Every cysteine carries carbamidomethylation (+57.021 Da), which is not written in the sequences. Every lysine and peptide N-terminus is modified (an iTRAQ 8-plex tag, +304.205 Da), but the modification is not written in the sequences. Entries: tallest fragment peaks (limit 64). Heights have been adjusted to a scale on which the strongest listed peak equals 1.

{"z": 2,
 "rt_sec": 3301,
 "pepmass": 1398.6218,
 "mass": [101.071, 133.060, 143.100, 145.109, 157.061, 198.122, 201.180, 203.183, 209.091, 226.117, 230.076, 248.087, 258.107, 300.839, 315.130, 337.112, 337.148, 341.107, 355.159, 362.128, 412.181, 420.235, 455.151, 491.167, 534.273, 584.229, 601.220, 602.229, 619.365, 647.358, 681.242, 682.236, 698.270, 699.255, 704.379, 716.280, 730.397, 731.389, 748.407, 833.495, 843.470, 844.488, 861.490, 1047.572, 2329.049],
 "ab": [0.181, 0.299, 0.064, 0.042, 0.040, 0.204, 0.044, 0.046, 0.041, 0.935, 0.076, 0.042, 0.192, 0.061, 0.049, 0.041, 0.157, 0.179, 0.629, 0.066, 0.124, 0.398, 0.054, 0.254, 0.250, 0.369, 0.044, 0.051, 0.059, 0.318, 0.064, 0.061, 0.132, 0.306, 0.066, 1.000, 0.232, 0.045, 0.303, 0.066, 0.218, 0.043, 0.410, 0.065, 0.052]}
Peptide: DNLTLWTSDTQGDEAEPQEGGDN
Confidence in the match: 99%
Molecular formula: C108[13C]7H174N31[15N]O49 | Calculated mass: 2795.2313 Da | Intensity explained: 89% | Backbone bonds with an ion: 11 of 22 | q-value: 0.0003 | Protein: 14-3-3 protein zeta (14-3-3zeta, P29310) | Organism: Drosophila melanogaster | Neutral mass: 2795.229 Da | Order not shown by the fragments: T7-E16, P17-Q18
Peak identities: Imm-Q = 101.07; y1 = 133.06; int PQ-CO = 198.12; int PQ = 226.12; y2-H2O = 230.08; y2 = 248.09; int QE = 258.11; int QEG = 315.13; int EPQ-H2O = 337.15; int EPQ = 355.16; y4 = 362.13; int PQEG = 412.18; b1 = 420.24; y5 = 491.17; b2 = 534.27; int PQEGGD = 584.23; y6-H2O = 601.22; a3 = 619.37; b3 = 647.36; y7-H2O = 698.27; y7-NH3 = 699.26; y7 = 716.28; b4-H2O = 730.40; b4-NH3 = 731.39; b4 = 748.41; a5 = 833.50; b5-H2O = 843.47; b5 = 861.49; b6 = 1047.57

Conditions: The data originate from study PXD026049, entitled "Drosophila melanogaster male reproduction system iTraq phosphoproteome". Organism of origin: Drosophila melanogaster. Recorded for this sample: material: male reproductive system (testis, accessory gland, ejaculatory duct, ejaculatory bulb); extract: TiO2 phosphopeptide enrichment; mixed conditions: Wolbachia wMel-infected and uninfected males, 3 replicates each. Proteins were digested with trypsin. Acquisition: HCD on Q Exactive HF.